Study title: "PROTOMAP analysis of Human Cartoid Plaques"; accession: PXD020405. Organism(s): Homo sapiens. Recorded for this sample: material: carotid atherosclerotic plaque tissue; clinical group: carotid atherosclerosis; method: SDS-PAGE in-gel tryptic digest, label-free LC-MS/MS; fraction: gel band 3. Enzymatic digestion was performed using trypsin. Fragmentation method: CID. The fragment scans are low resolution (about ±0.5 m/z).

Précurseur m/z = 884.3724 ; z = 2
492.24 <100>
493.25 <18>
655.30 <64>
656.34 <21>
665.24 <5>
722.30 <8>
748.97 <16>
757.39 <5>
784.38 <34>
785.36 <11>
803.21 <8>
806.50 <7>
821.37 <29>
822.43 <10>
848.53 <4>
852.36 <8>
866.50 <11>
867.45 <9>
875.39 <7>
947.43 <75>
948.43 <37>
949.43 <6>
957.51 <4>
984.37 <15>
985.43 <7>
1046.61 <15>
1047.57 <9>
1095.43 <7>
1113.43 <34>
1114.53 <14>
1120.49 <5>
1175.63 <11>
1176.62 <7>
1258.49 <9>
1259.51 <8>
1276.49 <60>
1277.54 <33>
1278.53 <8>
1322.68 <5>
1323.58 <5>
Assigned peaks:
- y4, 492.24
- y5, 655.30
- y6, 784.38
- y7, 947.43
- y8, 1046.61
- y9, 1175.63
- y10, 1322.68
- y11^2, 748.97
- y12^2, 806.50
- b6, 722.30
- b7, 821.37
- b8, 984.37
- b9, 1113.43
- b10, 1276.49
- b7-H2O, 803.21
- b9-H2O, 1095.43
- b10-H2O, 1258.49
- prec-H2O^2, 875.39
- y4 13C, 493.25
- y5 13C, 656.34
- y6 13C, 785.36
- b7 13C, 822.43
- y7 13C, 948.43
- b8 13C, 985.43
- y8 13C, 1047.57
- b9 13C, 1114.53
- y9 13C, 1176.62
- b10 13C, 1277.54
- y10 13C, 1323.58
Peptide: GVDC[Propionamide]M[Oxidation]EVYEYPGYR
P(correct): 90%
Close rivals: -
Precursor mass error: +1.3 ppm | Measured neutral mass: 1766.730 Da